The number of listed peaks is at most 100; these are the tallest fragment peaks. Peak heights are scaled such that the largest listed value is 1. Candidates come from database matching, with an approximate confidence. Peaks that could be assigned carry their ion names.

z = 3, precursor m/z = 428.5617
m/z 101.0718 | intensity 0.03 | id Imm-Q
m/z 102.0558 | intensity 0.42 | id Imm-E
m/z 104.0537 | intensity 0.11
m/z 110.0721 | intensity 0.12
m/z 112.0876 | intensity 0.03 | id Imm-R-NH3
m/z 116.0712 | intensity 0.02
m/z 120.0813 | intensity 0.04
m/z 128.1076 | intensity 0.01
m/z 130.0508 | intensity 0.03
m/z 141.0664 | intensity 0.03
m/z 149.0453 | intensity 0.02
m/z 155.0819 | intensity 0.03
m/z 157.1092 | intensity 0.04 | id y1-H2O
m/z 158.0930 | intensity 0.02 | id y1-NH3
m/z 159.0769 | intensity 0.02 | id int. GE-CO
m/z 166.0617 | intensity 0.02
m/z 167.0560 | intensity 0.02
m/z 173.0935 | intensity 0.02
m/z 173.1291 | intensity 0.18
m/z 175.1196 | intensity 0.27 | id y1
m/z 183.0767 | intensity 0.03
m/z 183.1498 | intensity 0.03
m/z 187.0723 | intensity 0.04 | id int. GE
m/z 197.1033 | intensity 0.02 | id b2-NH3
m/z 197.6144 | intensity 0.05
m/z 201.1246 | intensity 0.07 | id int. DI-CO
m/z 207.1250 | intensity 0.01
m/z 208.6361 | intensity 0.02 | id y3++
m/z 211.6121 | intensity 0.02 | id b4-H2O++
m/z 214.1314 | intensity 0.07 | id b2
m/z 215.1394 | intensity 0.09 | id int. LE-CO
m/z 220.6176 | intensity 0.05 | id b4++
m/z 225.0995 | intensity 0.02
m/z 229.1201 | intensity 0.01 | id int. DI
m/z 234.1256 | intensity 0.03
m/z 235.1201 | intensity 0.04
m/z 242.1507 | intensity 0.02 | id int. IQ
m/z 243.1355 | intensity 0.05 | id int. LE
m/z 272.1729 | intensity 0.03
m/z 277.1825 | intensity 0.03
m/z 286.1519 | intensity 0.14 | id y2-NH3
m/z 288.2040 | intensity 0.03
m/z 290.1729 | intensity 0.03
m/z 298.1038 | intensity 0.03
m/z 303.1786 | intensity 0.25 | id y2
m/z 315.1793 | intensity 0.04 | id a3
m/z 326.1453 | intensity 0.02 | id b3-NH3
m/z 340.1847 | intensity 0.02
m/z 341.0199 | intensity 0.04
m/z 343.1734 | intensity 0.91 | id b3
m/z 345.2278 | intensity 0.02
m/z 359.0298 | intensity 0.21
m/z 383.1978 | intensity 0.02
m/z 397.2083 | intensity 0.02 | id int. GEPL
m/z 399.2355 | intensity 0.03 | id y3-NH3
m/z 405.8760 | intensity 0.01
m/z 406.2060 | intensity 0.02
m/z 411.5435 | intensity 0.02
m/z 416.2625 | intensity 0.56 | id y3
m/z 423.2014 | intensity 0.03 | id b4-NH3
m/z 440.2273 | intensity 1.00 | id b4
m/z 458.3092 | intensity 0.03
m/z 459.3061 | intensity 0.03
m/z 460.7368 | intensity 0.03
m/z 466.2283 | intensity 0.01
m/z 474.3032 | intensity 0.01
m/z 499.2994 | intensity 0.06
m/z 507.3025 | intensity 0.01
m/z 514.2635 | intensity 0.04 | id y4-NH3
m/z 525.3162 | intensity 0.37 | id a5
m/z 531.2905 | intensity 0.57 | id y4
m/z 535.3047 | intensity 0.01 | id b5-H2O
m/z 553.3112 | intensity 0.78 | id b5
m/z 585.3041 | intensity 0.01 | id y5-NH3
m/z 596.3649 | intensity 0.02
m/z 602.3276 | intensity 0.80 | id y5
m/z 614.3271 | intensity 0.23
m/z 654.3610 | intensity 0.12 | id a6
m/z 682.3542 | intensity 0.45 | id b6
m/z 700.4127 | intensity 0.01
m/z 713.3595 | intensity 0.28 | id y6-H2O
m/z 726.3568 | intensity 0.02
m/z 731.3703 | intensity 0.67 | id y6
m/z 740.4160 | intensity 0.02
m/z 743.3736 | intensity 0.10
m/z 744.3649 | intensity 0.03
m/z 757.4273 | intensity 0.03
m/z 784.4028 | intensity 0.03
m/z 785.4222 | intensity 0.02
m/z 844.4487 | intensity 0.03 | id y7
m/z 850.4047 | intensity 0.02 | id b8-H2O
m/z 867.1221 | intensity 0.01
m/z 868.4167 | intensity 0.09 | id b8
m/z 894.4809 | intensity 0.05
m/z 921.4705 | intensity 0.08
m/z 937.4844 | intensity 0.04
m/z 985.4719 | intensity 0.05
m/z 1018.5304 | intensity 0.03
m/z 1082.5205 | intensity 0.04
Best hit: RGEPLEADIQR (confident)
Formula: C53H90N18O19 | Precursor mass error: +0.2 ppm | Neutral mass: 1282.663 Da | Stretches of unproven order: R1-G2

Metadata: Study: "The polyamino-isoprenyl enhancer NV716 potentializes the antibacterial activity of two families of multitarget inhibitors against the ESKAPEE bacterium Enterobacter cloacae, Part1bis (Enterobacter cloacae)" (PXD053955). The sample comes from Enterobacter cloacae. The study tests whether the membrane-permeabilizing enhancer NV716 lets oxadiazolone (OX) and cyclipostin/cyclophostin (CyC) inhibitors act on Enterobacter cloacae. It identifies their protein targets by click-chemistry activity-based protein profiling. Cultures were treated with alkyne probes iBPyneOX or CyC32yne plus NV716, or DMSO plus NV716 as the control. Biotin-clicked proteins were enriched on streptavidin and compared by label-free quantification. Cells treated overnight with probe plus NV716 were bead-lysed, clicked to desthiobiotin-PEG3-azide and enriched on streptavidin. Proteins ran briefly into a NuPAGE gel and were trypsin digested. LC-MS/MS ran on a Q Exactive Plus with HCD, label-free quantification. Experimental condition: strain: ATCC 23355; material: cell lysate; extract: streptavidin enrichment of click-labelled proteins. The protein sample was treated with trypsin for digestion. Instrument = Q Exactive Plus. These are deconvoluted peaks, so an ion of higher charge, the precursor included, can appear at its 1+ m/z.